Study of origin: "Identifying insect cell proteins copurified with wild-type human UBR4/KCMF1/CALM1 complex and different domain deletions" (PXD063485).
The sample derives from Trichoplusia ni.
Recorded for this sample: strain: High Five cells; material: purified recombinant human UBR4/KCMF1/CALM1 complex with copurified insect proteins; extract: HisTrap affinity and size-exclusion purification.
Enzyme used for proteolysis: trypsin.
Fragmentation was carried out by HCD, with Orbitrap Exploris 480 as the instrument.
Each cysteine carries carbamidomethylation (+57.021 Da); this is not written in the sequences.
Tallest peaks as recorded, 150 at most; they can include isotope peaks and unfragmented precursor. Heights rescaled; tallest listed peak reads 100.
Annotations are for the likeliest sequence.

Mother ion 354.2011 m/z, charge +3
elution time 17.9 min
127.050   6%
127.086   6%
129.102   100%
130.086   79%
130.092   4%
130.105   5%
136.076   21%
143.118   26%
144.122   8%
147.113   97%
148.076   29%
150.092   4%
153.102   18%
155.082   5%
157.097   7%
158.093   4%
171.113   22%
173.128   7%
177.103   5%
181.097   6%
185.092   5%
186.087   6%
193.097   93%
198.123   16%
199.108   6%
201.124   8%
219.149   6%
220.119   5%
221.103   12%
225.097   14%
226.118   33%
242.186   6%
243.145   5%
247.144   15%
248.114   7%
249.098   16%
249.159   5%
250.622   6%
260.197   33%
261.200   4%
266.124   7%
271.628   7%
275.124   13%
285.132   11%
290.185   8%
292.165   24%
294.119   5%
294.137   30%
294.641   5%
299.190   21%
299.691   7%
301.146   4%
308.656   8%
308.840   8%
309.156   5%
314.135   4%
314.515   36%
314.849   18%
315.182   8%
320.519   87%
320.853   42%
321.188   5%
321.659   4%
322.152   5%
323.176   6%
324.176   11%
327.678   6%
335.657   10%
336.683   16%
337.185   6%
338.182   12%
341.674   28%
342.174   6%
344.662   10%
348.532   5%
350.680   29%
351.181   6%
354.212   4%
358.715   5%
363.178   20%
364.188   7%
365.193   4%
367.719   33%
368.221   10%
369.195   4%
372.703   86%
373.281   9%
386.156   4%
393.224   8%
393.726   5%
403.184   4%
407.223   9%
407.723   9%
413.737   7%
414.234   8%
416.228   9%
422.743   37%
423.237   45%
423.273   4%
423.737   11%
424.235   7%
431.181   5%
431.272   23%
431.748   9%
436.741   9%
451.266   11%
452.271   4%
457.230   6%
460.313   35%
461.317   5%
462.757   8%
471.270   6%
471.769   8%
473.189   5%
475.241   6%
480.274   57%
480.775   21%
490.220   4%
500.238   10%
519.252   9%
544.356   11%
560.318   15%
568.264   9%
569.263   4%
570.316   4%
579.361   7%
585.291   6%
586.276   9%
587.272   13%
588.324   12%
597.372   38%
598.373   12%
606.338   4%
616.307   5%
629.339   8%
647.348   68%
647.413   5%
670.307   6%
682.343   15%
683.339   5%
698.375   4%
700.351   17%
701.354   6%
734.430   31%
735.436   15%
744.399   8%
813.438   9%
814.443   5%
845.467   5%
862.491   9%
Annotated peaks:
ion	m/z
y1 +K	147.11
y2 +L	260.20
y3 +L	373.28
y4 +S	460.31
y5 +H	597.37
y5(2+)	299.19
y6 +H	734.43
y6(2+)	367.72
y7 +Q	862.49
y7(2+)	431.75
y8(2+) +P	480.27
y8(3+)	320.52
b2 +TP	199.11
b5(2+) +QHH	301.15
b6(2+) +S	344.66
y1-H2O	129.10
y1-NH3	130.09
y2-H2O	242.19
y5-H2O	579.36
y5-H2O(2+)	290.19
y6-H2O(2+)	358.72
y7-NH3	845.47
y7-H2O(2+)	422.74
y7-NH3(2+)	423.24
y8-H2O(2+)	471.27
b2-H2O	181.10
b6-H2O	670.31
b6-H2O(2+)	335.66
a2	171.11
internal-HSL	338.18
internal-PQH	363.18
internal-QHH	403.18
internal-HSLL	451.27
internal-HHSL	475.24
internal-PQHH	500.24
internal-PQHHS	587.27
internal-PQHHSL	700.35
y1-H2O isotope	130.11
y2 isotope	261.20
y5(2+) isotope	299.69
y8(3+) isotope	320.85
y8(3+) 2nd isotope	321.19
y6(2+) isotope	368.22
y7-NH3(2+) isotope	423.74
y7-NH3(2+) 2nd isotope	424.24
internal-HSLL isotope	452.27
y4 isotope	461.32
y8(2+) isotope	480.78
y5 isotope	598.37
internal-PQHHSL isotope	701.35
y6 isotope	735.44
ID: TPQHHSLLK
Reliability: secure
Modifications: none | Explained intensity: 48% | Bond coverage: 8 of 8 | Protein: ubiquitinyl hydrolase 1 (LOC113492721, A0A7E5VD15) | Precursor neutral mass: 1059.581 Da